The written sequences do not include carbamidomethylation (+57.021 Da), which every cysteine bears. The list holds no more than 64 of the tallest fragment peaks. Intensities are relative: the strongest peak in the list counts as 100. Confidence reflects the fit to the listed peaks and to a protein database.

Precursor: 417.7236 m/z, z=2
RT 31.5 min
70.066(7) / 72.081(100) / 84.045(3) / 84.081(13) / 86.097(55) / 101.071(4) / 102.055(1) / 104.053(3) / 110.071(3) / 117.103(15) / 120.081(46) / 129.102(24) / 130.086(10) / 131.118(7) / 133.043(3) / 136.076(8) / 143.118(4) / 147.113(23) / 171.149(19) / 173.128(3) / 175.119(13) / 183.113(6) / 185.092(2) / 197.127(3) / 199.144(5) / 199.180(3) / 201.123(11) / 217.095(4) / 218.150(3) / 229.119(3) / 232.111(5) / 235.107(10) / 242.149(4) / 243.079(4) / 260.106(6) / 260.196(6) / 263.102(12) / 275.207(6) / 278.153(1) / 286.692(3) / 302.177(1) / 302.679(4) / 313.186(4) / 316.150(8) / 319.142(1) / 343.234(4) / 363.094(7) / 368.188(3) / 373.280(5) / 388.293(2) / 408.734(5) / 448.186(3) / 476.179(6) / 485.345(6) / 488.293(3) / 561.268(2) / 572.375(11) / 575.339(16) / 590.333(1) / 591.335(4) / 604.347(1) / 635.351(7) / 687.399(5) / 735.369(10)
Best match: VCSDLLK, probability 0.98
PTMs: only the fixed ones
Chemical formula: C35H63N9O12S
Precursor error: +1.1 ppm
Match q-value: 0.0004
Neutral mass: 833.433 Da
Fragment ions: y1 +K 147.113; y2 +L 260.196; y3 +L 373.280; y5 +SD 575.339; y6 +C 735.369; y6 2+ 368.188; b2 +VC 260.106; y1-H2O 129.102; y1-NH3 130.086; a2 232.111; a3 319.142; internal DL-CO 201.123; internal DL 229.119; internal SDL 316.150; internal CSD 363.094; internal CSDL 476.179; immonium V 72.081; immonium K-NH3 84.081; immonium L/I 86.097; immonium C(cam) 133.043

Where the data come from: The biological source of the sample is Nasonia vitripennis. The protease used was trypsin. Tandem mass spectra were obtained on Q Exactive HF.